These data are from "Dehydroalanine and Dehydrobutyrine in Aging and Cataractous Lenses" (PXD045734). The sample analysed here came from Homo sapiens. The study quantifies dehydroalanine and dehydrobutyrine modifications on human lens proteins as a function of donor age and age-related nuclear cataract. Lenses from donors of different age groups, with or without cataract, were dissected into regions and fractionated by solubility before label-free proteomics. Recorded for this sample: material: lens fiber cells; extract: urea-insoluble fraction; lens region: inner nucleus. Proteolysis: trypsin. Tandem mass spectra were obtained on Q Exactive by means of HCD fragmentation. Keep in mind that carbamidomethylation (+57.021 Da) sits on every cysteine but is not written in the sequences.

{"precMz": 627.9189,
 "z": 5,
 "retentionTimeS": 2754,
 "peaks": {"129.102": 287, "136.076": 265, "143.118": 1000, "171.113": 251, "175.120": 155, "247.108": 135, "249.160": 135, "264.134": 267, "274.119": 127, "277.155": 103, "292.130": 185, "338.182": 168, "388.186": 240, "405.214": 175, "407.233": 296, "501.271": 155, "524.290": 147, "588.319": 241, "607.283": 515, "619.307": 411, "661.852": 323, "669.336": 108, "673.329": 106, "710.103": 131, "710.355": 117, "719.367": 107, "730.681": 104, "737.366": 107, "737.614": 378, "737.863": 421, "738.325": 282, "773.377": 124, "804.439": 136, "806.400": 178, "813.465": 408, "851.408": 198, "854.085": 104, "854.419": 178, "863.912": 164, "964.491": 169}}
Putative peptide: GLQYLLEKGDYKDSSDFGAPHPQVQSVR as its M+1 isotope, probable
Elemental formula: C139H212N38O45; Theoretical neutral mass: 3133.5469 Da; Backbone bonds with an ion: 13 of 27; Protein's organism: Homo sapiens
Annotated peaks:
175.120: y1
813.465: y7
407.233: y7++
524.290: y9++
588.319: y11++
661.852: y12++
719.367: y13++
806.400: y15++
863.912: y16++
673.329: y18+++
730.681: y20+++
773.377: y21+++
854.085: y23+++
171.113: b2
710.355: y13-H2O++
143.118: a2
249.160: int YL-CO
264.134: int QY-CO
277.155: int YL
292.130: int QY
405.214: int LQY
136.076: Y immonium
854.419: y23+++ isotope